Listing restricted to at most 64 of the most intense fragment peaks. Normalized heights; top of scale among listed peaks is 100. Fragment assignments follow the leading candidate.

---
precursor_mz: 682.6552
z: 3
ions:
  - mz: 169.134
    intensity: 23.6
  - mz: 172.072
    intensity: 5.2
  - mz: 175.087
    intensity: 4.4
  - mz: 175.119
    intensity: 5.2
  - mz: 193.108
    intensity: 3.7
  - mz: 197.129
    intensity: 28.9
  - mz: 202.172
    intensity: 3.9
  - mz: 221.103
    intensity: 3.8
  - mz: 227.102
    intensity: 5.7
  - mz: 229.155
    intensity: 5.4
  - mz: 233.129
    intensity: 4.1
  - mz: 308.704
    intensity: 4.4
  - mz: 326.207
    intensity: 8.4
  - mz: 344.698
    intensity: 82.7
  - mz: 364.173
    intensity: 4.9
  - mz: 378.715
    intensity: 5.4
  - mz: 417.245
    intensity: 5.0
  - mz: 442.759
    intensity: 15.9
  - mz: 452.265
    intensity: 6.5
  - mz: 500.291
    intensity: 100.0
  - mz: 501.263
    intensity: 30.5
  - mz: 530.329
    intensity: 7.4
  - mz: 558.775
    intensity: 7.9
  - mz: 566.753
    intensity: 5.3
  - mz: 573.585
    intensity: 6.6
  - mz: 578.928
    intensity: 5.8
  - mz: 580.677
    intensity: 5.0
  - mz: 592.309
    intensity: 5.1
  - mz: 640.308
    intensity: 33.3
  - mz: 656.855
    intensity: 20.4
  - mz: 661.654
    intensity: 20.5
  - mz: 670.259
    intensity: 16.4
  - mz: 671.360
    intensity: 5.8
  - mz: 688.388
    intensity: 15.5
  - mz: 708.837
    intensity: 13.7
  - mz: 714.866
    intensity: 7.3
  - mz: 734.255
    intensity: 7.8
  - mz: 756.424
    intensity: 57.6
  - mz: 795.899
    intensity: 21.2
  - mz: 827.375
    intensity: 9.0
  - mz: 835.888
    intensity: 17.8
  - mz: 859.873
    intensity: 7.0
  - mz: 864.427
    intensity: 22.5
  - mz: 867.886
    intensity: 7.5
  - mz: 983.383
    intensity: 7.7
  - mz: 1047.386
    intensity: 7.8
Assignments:
500.291	y8++
656.855	y11++ +TPD
795.899	y13++ +YD
864.427	y14++ +H
172.072	b2+ +GN
734.255	b6+
1047.386	b9+ +TPD
867.886	b14++
197.129	y2-H2O+
670.259	b6-CH4SO+
983.383	b9-CH4SO+
Match: GNM[Oxidation]HYDTPDIRRFDPVP (good, 90%)
Mods: oxidation on M3 | Molecular formula: C89H132N26O28S | Error: +0.6 ppm | Bonds covered: 6 of 16 | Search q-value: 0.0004 | From protein: Neuropilin-2 (Nrp2, O35375) | Residues: 551-567 | Species: Mus musculus | Stretches of unproven order: G1-N2, Y5-D6, T7-D9, I10-D14, P15-P17

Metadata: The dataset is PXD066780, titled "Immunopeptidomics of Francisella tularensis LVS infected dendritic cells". Proteolytic digestion was not part of the sample preparation. Mass spectrometer: Q Exactive.